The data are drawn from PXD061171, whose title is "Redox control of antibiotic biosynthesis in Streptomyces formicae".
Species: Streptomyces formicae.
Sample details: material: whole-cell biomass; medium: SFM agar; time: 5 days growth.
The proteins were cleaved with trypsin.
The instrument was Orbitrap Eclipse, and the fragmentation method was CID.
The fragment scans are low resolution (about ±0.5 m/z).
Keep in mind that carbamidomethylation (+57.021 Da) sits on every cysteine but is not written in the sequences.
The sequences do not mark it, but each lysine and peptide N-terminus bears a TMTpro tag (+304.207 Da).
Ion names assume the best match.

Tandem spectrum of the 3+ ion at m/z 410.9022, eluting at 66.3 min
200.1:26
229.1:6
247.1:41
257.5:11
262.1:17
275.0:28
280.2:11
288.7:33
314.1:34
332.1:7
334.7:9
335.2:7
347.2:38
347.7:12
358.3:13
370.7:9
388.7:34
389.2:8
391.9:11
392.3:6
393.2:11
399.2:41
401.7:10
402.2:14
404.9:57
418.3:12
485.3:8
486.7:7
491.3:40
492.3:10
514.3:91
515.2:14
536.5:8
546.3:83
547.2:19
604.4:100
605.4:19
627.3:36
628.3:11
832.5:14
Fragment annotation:
- y2, 262.1
- y3, 399.2
- y3^2, 200.1
- y4, 514.3
- y4^2, 257.5
- y5, 627.3
- y5^2, 314.1
- y6^2, 370.7
- b1, 491.3
- b2, 604.4
- b4, 832.5
- b5^2, 485.3
- precursor-H2O^3, 404.9
- b1 isotope, 492.3
- y4 isotope, 515.2
- b2 isotope, 605.4
- y5 isotope, 628.3
Suggested sequence: WLLDHSR (high)
Molecular formula: C50[13C]7H88N14[15N]2O14; Precursor mass error: +0.5 ppm; Share of listed intensity explained: 56%; Cleavages seen: 5 of 6; Order not shown by the fragments: S6-R7